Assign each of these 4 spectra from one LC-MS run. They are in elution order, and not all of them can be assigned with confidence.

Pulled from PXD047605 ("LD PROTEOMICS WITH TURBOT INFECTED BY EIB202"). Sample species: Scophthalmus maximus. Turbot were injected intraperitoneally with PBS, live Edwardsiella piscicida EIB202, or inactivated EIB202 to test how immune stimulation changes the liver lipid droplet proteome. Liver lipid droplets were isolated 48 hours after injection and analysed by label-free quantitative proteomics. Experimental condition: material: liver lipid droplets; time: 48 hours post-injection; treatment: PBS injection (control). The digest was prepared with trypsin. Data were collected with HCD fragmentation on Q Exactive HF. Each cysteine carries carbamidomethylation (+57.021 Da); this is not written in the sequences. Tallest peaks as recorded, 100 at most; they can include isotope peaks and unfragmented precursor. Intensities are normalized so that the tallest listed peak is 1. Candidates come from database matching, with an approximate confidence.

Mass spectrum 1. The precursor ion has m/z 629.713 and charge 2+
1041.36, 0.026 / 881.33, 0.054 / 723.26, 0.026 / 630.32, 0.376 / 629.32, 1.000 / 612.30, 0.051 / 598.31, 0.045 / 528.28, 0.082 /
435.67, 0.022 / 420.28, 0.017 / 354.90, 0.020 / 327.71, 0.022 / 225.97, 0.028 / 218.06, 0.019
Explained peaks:
218.06: b2
723.26: y6
881.33: y8
1041.36: y9
Sequence: GCCGTGCCGNR, 90%
Molecular formula: C42H71N19O18S4
Monoisotopic mass: 1257.4107 Da

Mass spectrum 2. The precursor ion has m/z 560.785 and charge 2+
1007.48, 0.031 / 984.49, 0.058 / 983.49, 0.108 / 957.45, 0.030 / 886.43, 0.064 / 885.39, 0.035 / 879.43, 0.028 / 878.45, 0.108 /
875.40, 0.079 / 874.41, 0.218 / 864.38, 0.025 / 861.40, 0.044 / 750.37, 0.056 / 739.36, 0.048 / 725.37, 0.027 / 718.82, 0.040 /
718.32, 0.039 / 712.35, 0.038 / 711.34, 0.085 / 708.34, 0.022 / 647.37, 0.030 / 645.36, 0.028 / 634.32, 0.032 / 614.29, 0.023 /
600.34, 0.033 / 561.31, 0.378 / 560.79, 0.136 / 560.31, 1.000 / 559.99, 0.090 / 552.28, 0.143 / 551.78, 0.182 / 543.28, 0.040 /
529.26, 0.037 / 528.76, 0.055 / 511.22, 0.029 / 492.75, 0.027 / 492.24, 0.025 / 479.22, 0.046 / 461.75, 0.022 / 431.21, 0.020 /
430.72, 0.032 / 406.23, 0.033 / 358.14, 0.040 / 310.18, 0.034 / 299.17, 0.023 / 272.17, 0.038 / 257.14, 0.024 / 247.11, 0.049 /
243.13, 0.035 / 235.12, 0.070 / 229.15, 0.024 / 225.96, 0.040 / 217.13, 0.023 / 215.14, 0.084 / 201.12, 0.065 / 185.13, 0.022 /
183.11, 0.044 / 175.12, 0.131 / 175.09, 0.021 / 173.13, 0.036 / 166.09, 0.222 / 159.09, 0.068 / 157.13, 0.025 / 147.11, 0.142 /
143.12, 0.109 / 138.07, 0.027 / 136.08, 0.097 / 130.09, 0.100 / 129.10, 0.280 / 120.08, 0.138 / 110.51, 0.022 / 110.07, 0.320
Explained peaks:
110.07: imm H
120.08: imm F
129.10: y1-H2O
130.09: y1-NH3
147.11: y1
159.09: imm W
201.12: y2-NH3
235.12: b2
406.23: y4
492.24: y8^2
492.75: y8^2 M+1
551.78: precursor-H2O^2
552.28: precursor-H2O^2 M+1
739.36: y6
885.39: b7-H2O
886.43: y7
983.49: y8
984.49: y8 M+1
Sequence: HPFFWTSAK, 80%; another sequence or form, 20%

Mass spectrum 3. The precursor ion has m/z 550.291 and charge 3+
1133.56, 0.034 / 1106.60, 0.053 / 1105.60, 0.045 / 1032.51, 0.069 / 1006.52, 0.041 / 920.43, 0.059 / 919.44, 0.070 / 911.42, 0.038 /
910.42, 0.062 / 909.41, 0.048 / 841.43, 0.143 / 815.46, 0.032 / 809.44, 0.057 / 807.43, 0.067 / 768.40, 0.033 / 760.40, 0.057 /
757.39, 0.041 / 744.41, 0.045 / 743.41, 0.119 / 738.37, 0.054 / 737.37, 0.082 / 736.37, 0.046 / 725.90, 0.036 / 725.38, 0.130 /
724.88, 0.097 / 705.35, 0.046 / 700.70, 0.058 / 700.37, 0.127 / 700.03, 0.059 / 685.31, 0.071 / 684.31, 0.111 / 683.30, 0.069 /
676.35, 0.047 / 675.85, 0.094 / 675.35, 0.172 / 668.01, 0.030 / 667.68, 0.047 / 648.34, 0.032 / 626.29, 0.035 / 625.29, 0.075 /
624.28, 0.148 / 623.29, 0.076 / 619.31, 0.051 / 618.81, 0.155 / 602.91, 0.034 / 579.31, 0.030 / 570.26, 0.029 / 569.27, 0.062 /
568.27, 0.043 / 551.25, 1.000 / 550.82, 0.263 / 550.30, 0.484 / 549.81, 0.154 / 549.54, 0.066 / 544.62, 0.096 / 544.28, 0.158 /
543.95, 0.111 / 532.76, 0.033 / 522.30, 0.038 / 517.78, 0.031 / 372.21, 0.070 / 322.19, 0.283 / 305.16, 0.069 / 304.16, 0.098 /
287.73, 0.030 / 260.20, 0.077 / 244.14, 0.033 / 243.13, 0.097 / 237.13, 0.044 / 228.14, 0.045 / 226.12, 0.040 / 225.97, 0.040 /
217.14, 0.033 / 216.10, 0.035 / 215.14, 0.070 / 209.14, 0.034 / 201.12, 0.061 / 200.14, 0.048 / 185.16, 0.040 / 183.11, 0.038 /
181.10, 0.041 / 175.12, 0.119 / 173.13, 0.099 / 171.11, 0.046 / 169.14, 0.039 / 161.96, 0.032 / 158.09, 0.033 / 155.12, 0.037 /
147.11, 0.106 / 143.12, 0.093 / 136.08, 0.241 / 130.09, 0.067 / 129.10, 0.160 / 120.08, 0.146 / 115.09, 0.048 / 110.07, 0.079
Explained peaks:
110.07: imm H
136.08: imm Y
158.09: y1-NH3
173.13: a2
175.12: y1
183.11: b2-H2O
201.12: b2
544.28: precursor-H2O^3
544.62: precursor-H2O^3 M+1
705.35: y5
724.88: y12^2
725.38: y12^2 M+1
768.40: y13^2
919.44: y7
1032.51: y8
1133.56: y9
Sequence: LSTTLTLDVYETHR, 70%; another sequence or form, 30%

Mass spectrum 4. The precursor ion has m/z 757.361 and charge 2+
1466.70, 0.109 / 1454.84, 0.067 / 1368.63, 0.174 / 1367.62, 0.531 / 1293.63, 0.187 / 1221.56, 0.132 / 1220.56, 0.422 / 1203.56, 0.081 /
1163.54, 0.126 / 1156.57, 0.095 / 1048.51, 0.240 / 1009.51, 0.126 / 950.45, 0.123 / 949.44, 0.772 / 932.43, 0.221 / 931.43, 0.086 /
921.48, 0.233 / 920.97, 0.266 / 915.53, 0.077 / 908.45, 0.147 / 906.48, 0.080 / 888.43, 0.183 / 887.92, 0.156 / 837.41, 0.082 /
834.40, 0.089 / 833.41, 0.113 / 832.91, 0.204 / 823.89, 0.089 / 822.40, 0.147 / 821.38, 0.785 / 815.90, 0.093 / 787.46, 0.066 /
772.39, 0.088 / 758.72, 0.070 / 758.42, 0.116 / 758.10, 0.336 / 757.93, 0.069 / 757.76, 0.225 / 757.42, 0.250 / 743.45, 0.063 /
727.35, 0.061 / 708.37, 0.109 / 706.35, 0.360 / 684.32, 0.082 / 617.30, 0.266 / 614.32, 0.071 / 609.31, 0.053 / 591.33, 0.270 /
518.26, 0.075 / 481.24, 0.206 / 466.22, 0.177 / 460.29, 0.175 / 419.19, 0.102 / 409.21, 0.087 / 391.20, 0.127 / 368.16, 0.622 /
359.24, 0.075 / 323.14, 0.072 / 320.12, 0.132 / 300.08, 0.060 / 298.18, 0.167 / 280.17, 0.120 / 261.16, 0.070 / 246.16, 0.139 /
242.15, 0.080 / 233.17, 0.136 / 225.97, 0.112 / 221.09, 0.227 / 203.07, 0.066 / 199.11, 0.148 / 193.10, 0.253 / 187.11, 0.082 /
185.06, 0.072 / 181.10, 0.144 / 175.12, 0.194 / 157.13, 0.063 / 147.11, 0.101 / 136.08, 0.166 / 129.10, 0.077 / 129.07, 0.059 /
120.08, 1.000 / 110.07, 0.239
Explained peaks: none
Sequence: no confident match